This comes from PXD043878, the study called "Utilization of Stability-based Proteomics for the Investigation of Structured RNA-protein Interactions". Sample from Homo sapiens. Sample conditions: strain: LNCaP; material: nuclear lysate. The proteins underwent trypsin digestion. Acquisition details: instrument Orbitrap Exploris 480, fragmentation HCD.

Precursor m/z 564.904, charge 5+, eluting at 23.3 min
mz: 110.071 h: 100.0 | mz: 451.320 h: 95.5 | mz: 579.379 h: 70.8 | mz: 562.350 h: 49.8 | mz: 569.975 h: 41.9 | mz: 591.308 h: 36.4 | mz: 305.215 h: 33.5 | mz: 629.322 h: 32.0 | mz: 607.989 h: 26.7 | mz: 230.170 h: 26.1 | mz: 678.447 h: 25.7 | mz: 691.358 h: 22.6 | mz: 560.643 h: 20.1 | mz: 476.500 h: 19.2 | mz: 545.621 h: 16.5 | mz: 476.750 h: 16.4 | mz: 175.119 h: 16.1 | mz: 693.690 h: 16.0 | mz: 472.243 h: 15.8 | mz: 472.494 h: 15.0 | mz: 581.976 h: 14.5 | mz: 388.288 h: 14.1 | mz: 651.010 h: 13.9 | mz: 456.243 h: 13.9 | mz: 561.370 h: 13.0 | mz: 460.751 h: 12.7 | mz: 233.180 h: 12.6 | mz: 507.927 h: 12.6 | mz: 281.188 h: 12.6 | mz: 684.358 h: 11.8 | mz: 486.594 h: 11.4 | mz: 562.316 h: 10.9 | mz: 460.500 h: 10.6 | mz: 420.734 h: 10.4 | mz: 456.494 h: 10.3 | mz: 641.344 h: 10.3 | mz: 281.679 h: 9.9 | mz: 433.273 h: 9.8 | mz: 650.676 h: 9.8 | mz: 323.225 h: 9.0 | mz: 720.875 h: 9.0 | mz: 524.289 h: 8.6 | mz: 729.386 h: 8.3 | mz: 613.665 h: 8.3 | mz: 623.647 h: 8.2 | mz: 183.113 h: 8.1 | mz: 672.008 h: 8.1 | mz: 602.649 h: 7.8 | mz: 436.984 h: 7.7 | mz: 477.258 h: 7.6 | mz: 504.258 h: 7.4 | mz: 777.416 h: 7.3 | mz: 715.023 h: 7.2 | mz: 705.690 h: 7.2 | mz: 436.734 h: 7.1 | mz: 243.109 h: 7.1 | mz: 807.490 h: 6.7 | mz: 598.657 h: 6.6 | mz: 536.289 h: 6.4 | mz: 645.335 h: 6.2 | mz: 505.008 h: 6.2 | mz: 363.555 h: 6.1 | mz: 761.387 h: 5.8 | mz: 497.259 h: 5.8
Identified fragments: 110.071 imm H; 451.320 y(1); 579.379 y(2); 562.350 y(2)-17; 591.308 b(11)^3+; 305.215 cleaved tag; 629.322 b(12)^3+; 678.447 y(3); 691.358 b(3); 545.621 b(10)^3+; 561.370 y(2)-18; 507.927 b(9)^3+; 562.316 b(2); 281.679 y(2)-17^2+; 433.273 b(1); 672.008 b(13)^3+; 715.023 b(14)^3+; 243.109 int NQ; 807.490 y(4); 761.387 b(9)^2+
Peptide candidates:
1. [TMTpro]-QEELRRM[Oxidation]EELHNQEVQK[TMTpro] (99%)
Calculated monoisotopic mass: 2819.4845 Da; Share of listed intensity explained: 52%; Backbone bonds with an ion: 11 of 16; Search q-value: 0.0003; Observed mass: 2819.484 Da; Residues whose order the peaks leave open: L4-E9